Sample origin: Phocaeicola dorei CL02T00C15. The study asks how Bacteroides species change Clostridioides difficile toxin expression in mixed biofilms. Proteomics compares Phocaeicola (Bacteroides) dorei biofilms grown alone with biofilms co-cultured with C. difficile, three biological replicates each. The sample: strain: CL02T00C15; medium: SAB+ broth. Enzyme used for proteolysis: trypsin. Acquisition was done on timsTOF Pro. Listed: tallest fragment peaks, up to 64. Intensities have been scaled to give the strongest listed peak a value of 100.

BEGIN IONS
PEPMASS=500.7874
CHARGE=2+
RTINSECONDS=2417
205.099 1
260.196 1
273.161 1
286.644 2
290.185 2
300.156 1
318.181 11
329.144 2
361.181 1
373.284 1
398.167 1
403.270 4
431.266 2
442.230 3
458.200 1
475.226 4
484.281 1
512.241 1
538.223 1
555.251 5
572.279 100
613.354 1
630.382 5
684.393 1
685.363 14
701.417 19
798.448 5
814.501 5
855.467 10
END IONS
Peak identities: 701.417 [y6], 814.501 [y7], 630.382 [y5], 373.284 [y3], 613.354 [y5-17], 300.156 [b3], 260.196 [y2], 684.393 [y6-17]
Proposed peptide: DAIAQEILK (confidence 99%)
Modifications: none
Elemental formula: C44H77N11O15
Calculated monoisotopic mass: 999.5601 Da
Neutral mass: 999.560 Da
Residues the ladder does not order: D1-A2, Q5-E6, L8-K9
Likely also present: FGLIPNADR [z=2] - 205.099 [b2], 318.181 [b3], 361.181 [y3], 431.266 [b4], 475.226 [y4], 572.279 [y5], 685.363 [y6], 798.448 [y7], 855.467 [y8]